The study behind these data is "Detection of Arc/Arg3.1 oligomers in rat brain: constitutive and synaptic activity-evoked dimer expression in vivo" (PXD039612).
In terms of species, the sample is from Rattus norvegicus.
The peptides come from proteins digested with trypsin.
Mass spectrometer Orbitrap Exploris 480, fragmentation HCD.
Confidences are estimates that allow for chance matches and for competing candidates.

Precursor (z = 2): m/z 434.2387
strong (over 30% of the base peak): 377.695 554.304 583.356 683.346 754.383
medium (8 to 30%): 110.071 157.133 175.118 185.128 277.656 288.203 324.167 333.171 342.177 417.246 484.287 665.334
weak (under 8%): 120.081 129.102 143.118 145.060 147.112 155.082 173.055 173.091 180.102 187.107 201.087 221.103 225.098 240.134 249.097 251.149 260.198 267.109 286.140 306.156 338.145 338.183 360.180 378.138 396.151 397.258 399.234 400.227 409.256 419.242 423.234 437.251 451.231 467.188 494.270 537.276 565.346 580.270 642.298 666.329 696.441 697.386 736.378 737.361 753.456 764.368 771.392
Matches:
* IAEHEIR: 99%
Intensity explained: 72% | Backbone bonds with an ion: 6 of 6 | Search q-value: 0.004 | Cleavage: one end was not made by the enzyme | Residues whose order the peaks leave open: none
Ions assigned:
- 110.071: imm(H)
- 157.133: a2
- 173.091: internal-AE-CO
- 175.118: y1
- 185.128: b2
- 201.087: internal-AE
- 249.097: internal-EH-H2O
- 267.109: internal-EH
- 277.656: y4^2
- 288.203: y2
- 333.171: y5-H2O^2
- 338.145: internal-AEH
- 342.177: y5^2
- 377.695: y6^2
- 378.138: internal-EHE-H2O
- 396.151: internal-EHE
- 399.234: y3-H2O
- 417.246: y3
- 423.234: a4
- 451.231: b4
- 467.188: internal-AEHE
- 537.276: y4-NH3
- 554.304: y4
- 580.270: b5
- 665.334: y5-H2O
- 683.346: y5
- 736.378: y6-H2O
- 737.361: y6-NH3
- 754.383: y6